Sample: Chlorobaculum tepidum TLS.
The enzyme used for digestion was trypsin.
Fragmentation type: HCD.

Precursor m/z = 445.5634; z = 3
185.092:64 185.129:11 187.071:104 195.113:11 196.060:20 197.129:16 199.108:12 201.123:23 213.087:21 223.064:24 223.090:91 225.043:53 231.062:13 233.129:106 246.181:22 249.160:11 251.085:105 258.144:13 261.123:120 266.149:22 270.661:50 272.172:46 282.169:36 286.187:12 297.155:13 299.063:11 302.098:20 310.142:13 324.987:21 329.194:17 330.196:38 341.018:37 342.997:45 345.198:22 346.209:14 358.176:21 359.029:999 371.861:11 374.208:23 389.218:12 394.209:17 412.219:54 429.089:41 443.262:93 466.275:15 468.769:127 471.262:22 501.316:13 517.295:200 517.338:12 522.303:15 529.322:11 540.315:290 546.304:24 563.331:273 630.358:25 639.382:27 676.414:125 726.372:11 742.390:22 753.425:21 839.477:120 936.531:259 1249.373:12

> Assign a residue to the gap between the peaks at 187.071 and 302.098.
gap=115.027; residue=aspartate (D); residue mass=115.027

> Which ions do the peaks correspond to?
m/z 187.071: b2
m/z 282.169: y4++
m/z 286.187: y2-NH3
m/z 302.098: b3
m/z 310.142: int DPP
m/z 330.196: y5-NH3++
m/z 345.198: y8+++
m/z 358.176: int PPY
m/z 374.208: int PYL
m/z 389.218: int PYK
m/z 466.275: y3
m/z 468.769: y7++
m/z 471.262: int PPYL
m/z 517.295: y8++
m/z 546.304: y4-NH3
m/z 563.331: y4
m/z 676.414: y5
m/z 839.477: y6
m/z 936.531: y7

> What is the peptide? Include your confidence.
ADDPPYLPYKR (0.99)